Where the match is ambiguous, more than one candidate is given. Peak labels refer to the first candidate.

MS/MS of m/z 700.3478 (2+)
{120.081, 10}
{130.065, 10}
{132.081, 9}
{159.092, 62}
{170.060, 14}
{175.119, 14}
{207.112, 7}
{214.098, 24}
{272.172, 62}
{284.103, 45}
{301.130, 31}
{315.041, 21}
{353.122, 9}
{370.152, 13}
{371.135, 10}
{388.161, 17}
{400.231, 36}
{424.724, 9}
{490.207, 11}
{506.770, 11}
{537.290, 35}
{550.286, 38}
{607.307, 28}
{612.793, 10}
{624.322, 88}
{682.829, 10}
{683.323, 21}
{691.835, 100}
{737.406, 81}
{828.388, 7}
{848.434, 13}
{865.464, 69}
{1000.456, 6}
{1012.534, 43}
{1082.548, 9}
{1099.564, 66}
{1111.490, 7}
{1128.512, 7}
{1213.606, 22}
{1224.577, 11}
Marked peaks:
175.119	y1
272.172	y2
400.231	y3
537.290	y4
624.322	y5
737.406	y6
865.464	y7
1012.534	y8
506.770	y8++
1099.564	y9
550.286	y9++
1213.606	y10
607.307	y10++
301.130	b2
388.161	b3
1000.456	b8
848.434	y7-NH3
424.724	y7-NH3++
1082.548	y9-NH3
284.103	b2-NH3
370.152	b3-H2O
371.135	b3-NH3
1111.490	b9-NH3
691.835	parent-NH3++
120.081	Imm-F
159.092	Imm-W
Peptide call: WNSFQLSHQPR
Match confidence: confident
Chemical formula: C63H90N20O17 | Monoisotopic mass: 1398.6793 Da | Share of listed intensity explained: 84% | Bonds covered: 10 of 10 | Protein match: StAR-related lipid transfer protein 13 (STARD13, Q9Y3M8) | Protein's organism: Homo sapiens | Observed mass: 1398.681 Da

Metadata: The sample is from Homo sapiens. Enzyme: trypsin. Spectra were acquired by HCD fragmentation.